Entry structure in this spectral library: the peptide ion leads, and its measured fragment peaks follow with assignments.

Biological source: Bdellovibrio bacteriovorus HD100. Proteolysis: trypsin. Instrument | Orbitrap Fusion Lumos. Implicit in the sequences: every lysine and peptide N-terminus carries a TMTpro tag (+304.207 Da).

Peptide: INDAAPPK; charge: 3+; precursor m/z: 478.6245
789.441/30 = b5
761.446/11 = a5
746.380/9
745.362/4
728.365/5
718.404/48 = b4
690.409/4 = a4
647.367/88 = b3
646.366/4
645.425/27 = y3
617.335/10
590.385/12
572.374/6
570.333/9
548.372/100 = y2
547.368/5
532.341/15 = b2
516.290/5
503.351/5
452.284/4
451.319/44 = y1
445.249/4
418.297/17 = b1
404.283/6
390.303/4 = a1
388.288/7
377.731/4
355.069/9
342.210/5
324.187/4
323.216/72 = y3++
305.214/12 = intact tag
299.061/14
285.669/7
274.690/48 = y2++
274.188/5
239.094/4
230.171/7
226.822/33
225.043/4
Confidence: very strong, 99%

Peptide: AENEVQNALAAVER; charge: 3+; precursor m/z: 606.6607
975.507/6 = b6
971.525/32 = y9
954.499/18 = y9-NH3
847.448/29 = b5
843.466/37 = y8
826.439/5 = y8-NH3
819.456/6 = a5
748.381/100 = b4
747.377/6
731.358/3 = b4-NH3
729.425/21 = y7
720.386/14 = a4
658.387/38 = y6
619.339/37 = b3
580.798/16
545.304/42 = y5
505.296/19 = b2
474.266/19 = y4
451.321/4
424.227/5
418.298/5
403.229/5 = y3
401.719/4
392.712/5
383.708/4
376.253/17 = b1
374.694/9
366.182/4
314.146/5 = int QNA
305.215/4 = intact tag
297.119/3
269.124/4
256.165/4 = int ALA
243.109/5 = int QN
239.094/6
226.829/12
226.813/10
226.082/6
225.042/4
175.119/12 = y1
Confidence: very strong, 99%